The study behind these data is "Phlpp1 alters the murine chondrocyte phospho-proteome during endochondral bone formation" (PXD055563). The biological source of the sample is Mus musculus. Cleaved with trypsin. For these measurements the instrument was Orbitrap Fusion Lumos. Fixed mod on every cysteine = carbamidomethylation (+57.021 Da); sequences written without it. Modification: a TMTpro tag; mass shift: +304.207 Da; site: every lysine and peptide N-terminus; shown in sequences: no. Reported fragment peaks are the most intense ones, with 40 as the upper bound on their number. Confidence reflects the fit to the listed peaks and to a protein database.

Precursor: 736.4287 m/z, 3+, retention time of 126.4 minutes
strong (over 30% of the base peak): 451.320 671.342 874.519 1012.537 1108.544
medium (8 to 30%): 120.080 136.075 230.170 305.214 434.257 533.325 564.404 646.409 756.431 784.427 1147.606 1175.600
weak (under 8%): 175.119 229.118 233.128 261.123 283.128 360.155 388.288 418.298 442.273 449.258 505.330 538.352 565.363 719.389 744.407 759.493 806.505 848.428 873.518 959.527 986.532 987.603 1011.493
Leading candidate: HGGDIIDYLLNQLK
P(correct): 0.99
Theoretical neutral mass: 2206.2607 Da | Precursor mass error: +1.6 ppm | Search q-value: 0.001 | Protein's organism: Mus musculus | Observed mass: 2206.264 Da | Peptide ends: one end was not made by the enzyme | Order taken from the database: G2-D4, N11-Q12
Matched peaks: 136.075 [imm(Y)], 229.118 [internal-DI], 305.214 [cleaved tag], 442.273 [b1], 449.258 [b6(2+)], 451.320 [y1], 564.404 [y2], 671.342 [b4], 756.431 [a5], 784.427 [b5], 806.505 [y4], 1012.537 [b7], 1147.606 [a8], 1175.600 [b8]